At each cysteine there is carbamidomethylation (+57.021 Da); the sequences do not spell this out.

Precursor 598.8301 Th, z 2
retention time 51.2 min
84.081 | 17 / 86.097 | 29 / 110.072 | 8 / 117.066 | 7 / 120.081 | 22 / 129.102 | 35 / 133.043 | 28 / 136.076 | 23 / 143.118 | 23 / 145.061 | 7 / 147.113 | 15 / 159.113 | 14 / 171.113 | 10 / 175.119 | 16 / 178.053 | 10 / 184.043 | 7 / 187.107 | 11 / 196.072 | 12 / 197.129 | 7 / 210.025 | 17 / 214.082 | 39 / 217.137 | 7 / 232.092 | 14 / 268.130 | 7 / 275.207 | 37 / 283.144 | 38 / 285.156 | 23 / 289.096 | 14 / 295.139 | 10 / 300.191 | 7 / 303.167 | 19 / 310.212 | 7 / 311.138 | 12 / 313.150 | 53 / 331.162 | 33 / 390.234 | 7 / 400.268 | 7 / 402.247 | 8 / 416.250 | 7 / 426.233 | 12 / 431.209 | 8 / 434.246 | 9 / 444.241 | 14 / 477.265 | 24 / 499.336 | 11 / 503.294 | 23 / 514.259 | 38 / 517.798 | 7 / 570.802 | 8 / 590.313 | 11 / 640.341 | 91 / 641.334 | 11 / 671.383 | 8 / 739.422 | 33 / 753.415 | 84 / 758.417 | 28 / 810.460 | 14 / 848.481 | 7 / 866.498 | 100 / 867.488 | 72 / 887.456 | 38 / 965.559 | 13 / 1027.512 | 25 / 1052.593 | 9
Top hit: GSSVILYSDKK
Reliability: 0.99
Mass error: +0.7 ppm
Matched intensity: 55%
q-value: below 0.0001
Organism: Drosophila melanogaster
Neutral mass: 1195.646 Da
Peak annotations: y1 at 147.113, y2 at 275.207, y3 at 390.234, y4 at 477.265, y5 at 640.341, y6 at 753.415, y7 at 866.498, y8 at 965.559, y9 at 1052.593, b2 at 145.061, b3 at 232.092, b4 at 331.162, b5 at 444.241, y1-H2O at 129.102, y7-H2O at 848.481, y9-H2O²⁺ at 517.798, b3-H2O at 214.082, b4-H2O at 313.150, b5-H2O at 426.233, a2 at 117.066, a4 at 303.167, a5 at 416.250, parent-NH3²⁺ at 590.313, SV-CO internal at 159.113, SV internal at 187.107, SVI internal at 300.191, Imm-K-NH3 at 84.081, Imm-L/I at 86.097, Imm-Y at 136.076
Probably mixed in: GLCGAVHTGVAR, 2+, precursor 599.31. Ions: b2 at 171.113, y1 at 175.119, y4 at 402.247, y5 at 503.294, y7 at 739.422, y8 at 810.460, y10 at 1027.512

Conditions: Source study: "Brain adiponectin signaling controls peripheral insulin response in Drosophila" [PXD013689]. The sample derives from Drosophila melanogaster. Co-immunoprecipitation mass spectrometry was used to find endogenous interactors of the Drosophila adiponectin receptor (AdipoR). Myc-tagged AdipoR was pulled down with anti-Myc beads from larvae that express it ubiquitously. Wild-type larvae and larvae expressing an unrelated Myc-tagged seven-pass membrane protein (Smo-myc) served as negative controls, and co-expression with human adiponectin served as a positive control, each in triplicate. Experimental condition: material: whole larvae lysate; extract: anti-Myc immunoprecipitation. The sample was digested using trypsin. Source instrument: Q Exactive.